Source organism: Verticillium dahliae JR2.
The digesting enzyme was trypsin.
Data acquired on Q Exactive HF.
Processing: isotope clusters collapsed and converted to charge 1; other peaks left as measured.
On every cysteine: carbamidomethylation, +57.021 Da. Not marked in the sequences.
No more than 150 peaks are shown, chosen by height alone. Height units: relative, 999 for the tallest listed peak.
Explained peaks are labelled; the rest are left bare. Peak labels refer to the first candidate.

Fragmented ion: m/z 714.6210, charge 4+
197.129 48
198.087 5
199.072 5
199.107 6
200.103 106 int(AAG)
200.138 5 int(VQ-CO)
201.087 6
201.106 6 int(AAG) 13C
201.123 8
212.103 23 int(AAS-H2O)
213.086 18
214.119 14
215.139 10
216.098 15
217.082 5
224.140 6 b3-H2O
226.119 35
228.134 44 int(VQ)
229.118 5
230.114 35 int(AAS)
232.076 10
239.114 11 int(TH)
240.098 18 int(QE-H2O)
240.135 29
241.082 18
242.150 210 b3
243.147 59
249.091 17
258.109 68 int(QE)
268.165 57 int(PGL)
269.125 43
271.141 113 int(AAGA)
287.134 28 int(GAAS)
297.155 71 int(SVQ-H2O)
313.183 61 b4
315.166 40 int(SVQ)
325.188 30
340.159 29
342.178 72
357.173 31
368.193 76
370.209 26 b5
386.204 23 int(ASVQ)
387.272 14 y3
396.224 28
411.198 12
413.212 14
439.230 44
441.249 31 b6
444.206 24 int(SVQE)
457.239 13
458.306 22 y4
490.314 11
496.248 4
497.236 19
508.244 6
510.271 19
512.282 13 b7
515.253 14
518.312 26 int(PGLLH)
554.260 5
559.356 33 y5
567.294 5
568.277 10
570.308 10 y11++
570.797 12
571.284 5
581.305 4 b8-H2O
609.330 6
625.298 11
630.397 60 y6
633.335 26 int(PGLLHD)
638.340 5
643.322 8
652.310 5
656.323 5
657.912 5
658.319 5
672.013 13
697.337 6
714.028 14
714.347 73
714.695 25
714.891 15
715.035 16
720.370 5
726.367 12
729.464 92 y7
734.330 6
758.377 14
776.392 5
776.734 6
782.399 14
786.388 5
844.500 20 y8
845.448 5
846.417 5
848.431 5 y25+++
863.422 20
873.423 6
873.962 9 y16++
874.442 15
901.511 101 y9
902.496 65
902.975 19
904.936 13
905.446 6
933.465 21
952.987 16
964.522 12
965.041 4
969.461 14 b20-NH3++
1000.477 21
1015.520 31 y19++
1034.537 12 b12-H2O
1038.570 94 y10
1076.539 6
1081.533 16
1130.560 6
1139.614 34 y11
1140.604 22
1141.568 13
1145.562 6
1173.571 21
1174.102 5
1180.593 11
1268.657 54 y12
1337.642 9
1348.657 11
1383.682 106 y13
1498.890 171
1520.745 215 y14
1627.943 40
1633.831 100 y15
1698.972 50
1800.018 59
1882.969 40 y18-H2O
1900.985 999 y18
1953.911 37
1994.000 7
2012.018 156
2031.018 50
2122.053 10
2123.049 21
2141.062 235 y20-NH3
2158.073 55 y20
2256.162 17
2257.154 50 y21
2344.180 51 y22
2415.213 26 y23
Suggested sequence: AVAAGAASVQEPGLLHDETHGDVATAVIR (prob. 0.99)
Mods: none; Molecular formula: C122H199N37O42; Calculated mass: 2854.4573 Da; Precursor error: -0.9 ppm; Explained intensity: 63%; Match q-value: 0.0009; Precursor neutral mass: 2854.455 Da; Peptide ends: one end was not made by the enzyme; Residues whose order the peaks leave open: A1-A3, P12-G13, V27-R29